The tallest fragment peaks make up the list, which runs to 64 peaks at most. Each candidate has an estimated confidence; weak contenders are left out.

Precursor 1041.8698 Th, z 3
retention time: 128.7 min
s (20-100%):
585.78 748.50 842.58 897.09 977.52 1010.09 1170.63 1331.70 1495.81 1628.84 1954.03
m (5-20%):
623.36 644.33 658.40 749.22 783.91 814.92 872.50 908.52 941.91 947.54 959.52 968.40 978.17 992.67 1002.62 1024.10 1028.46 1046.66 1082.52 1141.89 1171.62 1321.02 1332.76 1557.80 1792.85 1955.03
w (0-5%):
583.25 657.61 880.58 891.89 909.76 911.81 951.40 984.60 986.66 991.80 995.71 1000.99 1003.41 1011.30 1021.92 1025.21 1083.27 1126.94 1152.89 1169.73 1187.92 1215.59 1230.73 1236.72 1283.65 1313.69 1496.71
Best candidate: (+229.16)-LSVDEVSSPSTPEAPDIPAC(+57.02)PSPGQK(+229.16)
P(correct): 99%
Mods: a TMT 6/10/11-plex tag on the N-terminus, carbamidomethylation on C20 and a TMT 6/10/11-plex tag on K26; Molecular formula: C129[13C]8H221N31[15N]2O47S; Monoisotopic mass: 3122.5847 Da; Explained intensity: 79%; Bond coverage: 13 of 25; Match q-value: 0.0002; Observed mass: 3122.588 Da; Residues the ladder does not order: L1-D4, E5-V6, P9-S10, P12-E13, P15-D16, P18-A19, P21-S22, P23-K26
Assignments: [(658.40, "y4"), (842.58, "y6"), (1002.62, "y7"), (1170.63, "y9"), (585.78, "y9²⁺"), (1283.65, "y10"), (1495.81, "y12"), (748.50, "y12²⁺"), (783.91, "y13²⁺"), (1792.85, "y15"), (897.09, "y15²⁺"), (947.54, "y16²⁺"), (644.33, "b4"), (872.50, "b6"), (959.52, "b7"), (1046.66, "b8"), (1230.73, "b10"), (1331.70, "b11"), (1557.80, "b13"), (1628.84, "b14"), (814.92, "b14²⁺"), (1954.03, "b17"), (977.52, "b17²⁺"), (984.60, "y7-H2O"), (1028.46, "b8-H2O"), (1313.69, "b11-H2O"), (968.40, "b17-H2O²⁺"), (1171.62, "y9 13C"), (1332.76, "b11 13C"), (1496.71, "y12 13C"), (1955.03, "b17 13C")]

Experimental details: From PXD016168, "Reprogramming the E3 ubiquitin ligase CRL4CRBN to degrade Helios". The sample comes from Homo sapiens. Conditions of this sample: run type: fraction series; strain: Jurkat; material: cells; health: T-cell acute lymphoblastic leukemia cell line; time: 4 hours; tmt channels: vehicle (DMSO) x3, ALV1 1 µM, ALV2 1 µM; fraction: 9. The peptides come from proteins digested with trypsin. Tandem mass spectra were obtained on Orbitrap Fusion Lumos by means of CID fragmentation. Fragment m/z values are accurate only to about 0.5.